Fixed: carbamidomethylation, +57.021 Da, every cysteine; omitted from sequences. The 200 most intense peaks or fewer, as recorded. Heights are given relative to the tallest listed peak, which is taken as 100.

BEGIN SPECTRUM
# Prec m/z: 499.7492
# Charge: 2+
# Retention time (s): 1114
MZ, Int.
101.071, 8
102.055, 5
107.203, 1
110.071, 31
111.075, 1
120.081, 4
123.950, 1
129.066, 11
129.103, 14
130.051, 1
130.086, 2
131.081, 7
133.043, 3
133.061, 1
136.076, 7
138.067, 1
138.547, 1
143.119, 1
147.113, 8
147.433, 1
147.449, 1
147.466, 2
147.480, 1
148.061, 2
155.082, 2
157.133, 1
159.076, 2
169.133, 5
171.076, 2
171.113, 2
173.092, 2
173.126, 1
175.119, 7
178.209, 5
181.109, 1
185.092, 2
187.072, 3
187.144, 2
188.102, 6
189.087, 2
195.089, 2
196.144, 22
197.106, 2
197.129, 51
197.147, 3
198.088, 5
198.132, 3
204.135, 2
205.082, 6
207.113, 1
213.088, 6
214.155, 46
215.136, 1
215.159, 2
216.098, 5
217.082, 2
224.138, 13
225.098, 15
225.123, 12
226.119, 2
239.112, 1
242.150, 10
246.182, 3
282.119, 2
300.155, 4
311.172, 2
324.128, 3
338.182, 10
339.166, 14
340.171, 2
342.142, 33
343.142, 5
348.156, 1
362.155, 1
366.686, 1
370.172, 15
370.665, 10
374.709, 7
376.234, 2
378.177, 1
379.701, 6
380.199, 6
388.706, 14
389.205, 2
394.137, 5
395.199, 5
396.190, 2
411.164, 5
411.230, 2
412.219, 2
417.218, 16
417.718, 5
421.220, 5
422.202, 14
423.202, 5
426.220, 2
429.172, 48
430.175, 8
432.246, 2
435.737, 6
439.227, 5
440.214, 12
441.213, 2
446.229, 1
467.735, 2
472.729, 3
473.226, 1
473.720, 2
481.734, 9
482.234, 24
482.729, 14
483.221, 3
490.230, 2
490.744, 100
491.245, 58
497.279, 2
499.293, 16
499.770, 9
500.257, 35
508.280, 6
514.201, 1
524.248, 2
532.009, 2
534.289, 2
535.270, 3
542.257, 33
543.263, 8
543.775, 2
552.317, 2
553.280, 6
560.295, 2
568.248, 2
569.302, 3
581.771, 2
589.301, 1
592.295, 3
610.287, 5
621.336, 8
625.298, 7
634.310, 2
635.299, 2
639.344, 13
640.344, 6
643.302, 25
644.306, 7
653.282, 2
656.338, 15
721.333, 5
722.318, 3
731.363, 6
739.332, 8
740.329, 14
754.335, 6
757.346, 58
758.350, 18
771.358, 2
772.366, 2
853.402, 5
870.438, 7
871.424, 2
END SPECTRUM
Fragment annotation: [(148.061, "y1 +E"), (205.082, "y2 +G"), (342.142, "y3 +H"), (429.172, "y4 +S"), (542.257, "y5 +L"), (643.302, "y6 +T"), (757.346, "y7 +N"), (870.438, "y8 +I"), (242.150, "b2 +QI"), (426.220, "b8^2+"), (130.051, "y1-H2O"), (187.072, "y2-H2O"), (324.128, "y3-H2O"), (411.164, "y4-H2O"), (524.248, "y5-H2O"), (625.298, "y6-H2O"), (739.332, "y7-H2O"), (740.329, "y7-NH3"), (370.172, "y7-H2O^2+"), (370.665, "y7-NH3^2+"), (853.402, "y8-NH3"), (224.138, "b2-H2O"), (225.123, "b2-NH3"), (338.182, "b3-H2O"), (339.166, "b3-NH3"), (439.227, "b4-H2O"), (440.214, "b4-NH3"), (552.317, "b5-H2O"), (639.344, "b6-H2O"), (388.706, "b7-H2O^2+"), (417.218, "b8-H2O^2+"), (101.071, "a1"), (214.155, "a2"), (490.744, "prec-H2O^2+"), (187.144, "internal TL-CO"), (188.102, "internal NT-CO"), (195.089, "internal HG"), (197.106, "internal SH-CO"), (197.129, "internal TL-H2O"), (198.088, "internal NT-H2O"), (215.136, "internal TL"), (216.098, "internal NT"), (225.098, "internal SH"), (282.119, "internal SHG"), (395.199, "internal LSHG"), (102.055, "imm(E)"), (110.071, "imm(H)"), (111.075, "imm(H) 13C"), (198.132, "internal TL-H2O 13C"), (215.159, "a2 13C"), (340.171, "b3-NH3 13C"), (343.142, "y3 13C"), (389.205, "b7-H2O^2+ 13C"), (417.718, "b8-H2O^2+ 13C"), (430.175, "y4 13C"), (441.213, "b4-NH3 13C"), (491.245, "prec-H2O^2+ 13C"), (543.263, "y5 13C"), (640.344, "b6-H2O 13C"), (644.306, "y6 13C"), (758.350, "y7 13C")]
Peptide candidates:
1. QINTLSHGE, probability 0.99
Molecular formula: C41H67N13O16
Precursor mass error: +1.0 ppm
Bond coverage: 8 of 8
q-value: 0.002
Peptide ends: one end was not made by the enzyme
Residues the ladder does not order: none

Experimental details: Sample details: run type: standard; material: synthetic tryptic peptide pool. How were the spectra acquired? On Orbitrap Fusion ETD, using HCD. Material: synthetic peptides.